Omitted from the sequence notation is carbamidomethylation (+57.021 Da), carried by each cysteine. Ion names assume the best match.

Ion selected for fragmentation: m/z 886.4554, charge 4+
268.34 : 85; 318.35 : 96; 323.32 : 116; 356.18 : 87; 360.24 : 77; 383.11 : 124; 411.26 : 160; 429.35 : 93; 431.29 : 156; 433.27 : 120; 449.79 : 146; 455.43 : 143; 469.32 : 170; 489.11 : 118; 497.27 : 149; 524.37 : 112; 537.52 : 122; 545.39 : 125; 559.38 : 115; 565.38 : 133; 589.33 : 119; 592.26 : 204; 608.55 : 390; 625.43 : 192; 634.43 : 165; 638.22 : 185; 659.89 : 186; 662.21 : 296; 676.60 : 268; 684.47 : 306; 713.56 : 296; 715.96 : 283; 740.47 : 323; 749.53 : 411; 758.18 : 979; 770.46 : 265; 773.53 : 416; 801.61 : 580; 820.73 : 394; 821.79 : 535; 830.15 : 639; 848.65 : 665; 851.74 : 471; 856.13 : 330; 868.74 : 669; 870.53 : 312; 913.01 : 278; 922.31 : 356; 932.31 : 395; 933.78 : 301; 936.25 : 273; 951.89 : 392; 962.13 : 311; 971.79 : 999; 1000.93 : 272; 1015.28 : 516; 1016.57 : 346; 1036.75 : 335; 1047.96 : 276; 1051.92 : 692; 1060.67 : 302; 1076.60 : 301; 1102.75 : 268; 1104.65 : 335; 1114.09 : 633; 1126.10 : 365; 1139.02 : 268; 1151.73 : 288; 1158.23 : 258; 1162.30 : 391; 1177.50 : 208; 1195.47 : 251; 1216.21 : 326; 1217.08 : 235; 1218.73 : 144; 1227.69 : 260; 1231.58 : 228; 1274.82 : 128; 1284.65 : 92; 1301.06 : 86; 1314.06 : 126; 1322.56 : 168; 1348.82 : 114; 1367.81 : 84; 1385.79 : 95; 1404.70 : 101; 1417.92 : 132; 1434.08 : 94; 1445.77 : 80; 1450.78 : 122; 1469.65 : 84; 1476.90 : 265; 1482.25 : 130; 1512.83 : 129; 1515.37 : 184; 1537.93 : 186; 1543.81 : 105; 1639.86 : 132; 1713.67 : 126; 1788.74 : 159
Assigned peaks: [(971.79, "b18++"), (758.18, "y15++"), (848.65, "y9"), (801.61, "y16++"), (1015.28, "b19++"), (749.53, "y8"), (951.89, "y19++"), (922.31, "b17++"), (1016.57, "y20++"), (1216.21, "y24++"), (1076.60, "y11"), (662.21, "y7"), (913.01, "b17-H2O++"), (1139.02, "y33+++"), (659.89, "y13++"), (1417.92, "y14"), (1301.06, "y26++")]
Likeliest peptide: QVDPNKFLIGIGQTEMAVSPVNQDIVSMGANAAK (90%)
Calculated mass: 3541.7909 Da
Intensity explained: 27%
Bonds covered: 14 of 33
Organism: Staphylococcus aureus
Residues the ladder does not order: V2-L8, I9-G10, I11-T14, M16-A17, N22-Q23, D24-I25, M28-K34

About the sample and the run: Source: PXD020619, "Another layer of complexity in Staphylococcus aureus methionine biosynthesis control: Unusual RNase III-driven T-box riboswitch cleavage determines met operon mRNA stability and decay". The sample was taken from Staphylococcus aureus subsp. aureus str. Newman. Sample details: strain: Newman; material: cells; medium: chemically defined medium without methionine; treatment: methionine addition after methionine deprivation; dose: 10 mM methionine. Protease: trypsin. Expect fragment mass errors of up to 0.5 m/z.